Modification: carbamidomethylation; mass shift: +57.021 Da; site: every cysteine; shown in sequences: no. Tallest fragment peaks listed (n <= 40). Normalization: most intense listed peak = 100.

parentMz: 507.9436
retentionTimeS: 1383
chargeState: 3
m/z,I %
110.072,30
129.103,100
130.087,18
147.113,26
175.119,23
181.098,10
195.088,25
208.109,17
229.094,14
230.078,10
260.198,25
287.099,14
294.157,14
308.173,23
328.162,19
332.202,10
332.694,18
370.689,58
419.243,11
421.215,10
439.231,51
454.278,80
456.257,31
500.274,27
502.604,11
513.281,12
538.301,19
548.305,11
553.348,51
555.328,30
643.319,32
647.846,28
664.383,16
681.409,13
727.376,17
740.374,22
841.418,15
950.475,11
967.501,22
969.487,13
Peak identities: 147.113 y1, 260.198 y2, 454.278 y4, 553.348 y5, 681.409 y6, 967.501 y9, 456.257 b4, 555.328 b5, 727.376 b7, 841.418 b8, 421.215 b8++, 969.487 b9, 129.103 y1-H2O, 130.087 y1-NH3, 664.383 y6-NH3, 332.694 y6-NH3++, 950.475 y9-NH3, 439.231 b4-NH3, 538.301 b5-NH3, 195.088 internal-GH, 229.094 internal-NN, 287.099 internal-N(+0.98)GN, 294.157 internal-VGH, 308.173 internal-GHL, 328.162 internal-VNN, 110.072 Imm-H
Assignment: KVNNVN(+0.98)GNQVGHLK (0.70); or KVNNVNGN(+0.98)QVGHLK (0.30)
Positional isomers that this scan does not fully resolve.
Protein match: Helicase-like transcription factor (HLTF, Q14527) | Protein positions: 99-112 | Protein's organism: Homo sapiens | Precursor neutral mass: 1520.809 Da

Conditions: organism=Homo sapiens. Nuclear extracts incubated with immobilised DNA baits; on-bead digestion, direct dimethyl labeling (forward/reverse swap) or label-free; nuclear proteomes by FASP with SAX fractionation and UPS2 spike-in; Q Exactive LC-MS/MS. Recorded for this sample: treatment: SP1 motif DNA; method: label-free. The experiment used HCD for fragmentation.